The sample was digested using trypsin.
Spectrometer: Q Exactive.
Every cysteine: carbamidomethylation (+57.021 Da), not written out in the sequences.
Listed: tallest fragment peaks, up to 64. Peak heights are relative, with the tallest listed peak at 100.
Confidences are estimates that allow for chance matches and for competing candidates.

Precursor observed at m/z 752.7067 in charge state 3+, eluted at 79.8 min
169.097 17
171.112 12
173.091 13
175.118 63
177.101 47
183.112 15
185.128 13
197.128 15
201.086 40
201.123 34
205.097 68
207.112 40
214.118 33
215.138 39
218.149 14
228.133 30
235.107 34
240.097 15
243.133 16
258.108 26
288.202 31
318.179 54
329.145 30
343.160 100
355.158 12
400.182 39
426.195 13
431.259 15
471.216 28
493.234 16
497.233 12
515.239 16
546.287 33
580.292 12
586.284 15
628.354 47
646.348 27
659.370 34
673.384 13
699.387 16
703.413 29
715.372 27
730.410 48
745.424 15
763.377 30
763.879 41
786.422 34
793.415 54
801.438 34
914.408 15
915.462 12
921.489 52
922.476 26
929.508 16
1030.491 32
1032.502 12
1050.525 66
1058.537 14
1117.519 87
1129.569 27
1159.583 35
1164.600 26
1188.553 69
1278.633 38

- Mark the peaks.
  [(218.15, "y2"), (431.26, "y5"), (546.29, "y6"), (659.37, "y7"), (730.41, "y8"), (801.44, "y9"), (929.51, "y10"), (1058.54, "y11"), (1129.57, "y12"), (214.12, "b3"), (343.16, "b4"), (515.24, "b6"), (586.28, "b7"), (914.41, "b10"), (201.12, "y2-NH3"), (426.20, "b5-H2O"), (497.23, "b6-H2O"), (258.11, "int. DAA"), (329.15, "int. AEQ"), (400.18, "int. AAEQ")]

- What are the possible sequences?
  * AAAETAAAEQAAAAEQAAIDAAAAK, 0.99

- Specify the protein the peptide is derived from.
  Uncharacterized protein (PANT1444_LOCUS18984, A0A7S0NDP3), residues 73 to 97.

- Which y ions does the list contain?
  y2, y5, y6, y7, y8, y9, y10, y11 and y12.

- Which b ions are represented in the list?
  b3, b4, b6, b7 and b10.